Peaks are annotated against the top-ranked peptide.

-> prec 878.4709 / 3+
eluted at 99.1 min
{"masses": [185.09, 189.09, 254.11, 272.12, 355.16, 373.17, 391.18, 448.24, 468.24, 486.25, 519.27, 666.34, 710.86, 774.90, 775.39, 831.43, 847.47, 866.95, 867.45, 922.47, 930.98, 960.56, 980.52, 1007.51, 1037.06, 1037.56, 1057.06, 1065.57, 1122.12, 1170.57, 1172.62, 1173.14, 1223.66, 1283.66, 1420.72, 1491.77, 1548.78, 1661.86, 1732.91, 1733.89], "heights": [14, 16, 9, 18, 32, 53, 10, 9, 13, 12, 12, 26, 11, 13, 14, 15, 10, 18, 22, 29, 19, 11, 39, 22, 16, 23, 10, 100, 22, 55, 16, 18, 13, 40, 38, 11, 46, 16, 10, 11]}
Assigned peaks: 1065.57 y19^2+; 1170.57 y9; 373.17 b4-H2O; 1548.78 y13; 1283.66 y10; 980.52 y17^2+; 1420.72 y11; 922.47 y16-NH3^2+; 666.34 y5; 1037.56 y18^2+ M+1; 1007.51 y8; 867.45 y15^2+ M+1; 1122.12 y20^2+; 930.98 y16^2+; 272.12 b3-H2O; 866.95 y15^2+; 189.09 b2; 1661.86 y14; 1037.06 y18^2+; 831.43 y14^2+; 775.39 y13^2+ M+1; 774.90 y13^2+; 486.25 b5-H2O; 519.27 y4; 710.86 y11^2+; 1491.77 y12; 1732.91 y15; 1057.06 y19-NH3^2+; 391.18 b4; 448.24 y3
Leading candidate: STTTIGLVQALGAHLYQNVFAC(+71.04)VR 0.99
Elemental formula: C117H189N33O34S
Mass error: +4.3 ppm
Share of listed intensity explained: 84%
Bond coverage: 17 of 23
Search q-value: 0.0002
Protein match: C-1-tetrahydrofolate synthase, cytoplasmic (MTHFD1, P11586)
Protein positions: 387-410
Protein's organism: Homo sapiens
Order taken from the database: S1-T2, Q17-V19, C22-R24

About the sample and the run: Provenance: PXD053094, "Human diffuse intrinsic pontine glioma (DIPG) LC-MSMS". organism=Homo sapiens. Protease: trypsin. Tandem mass spectra were obtained on Q Exactive HF by means of HCD fragmentation.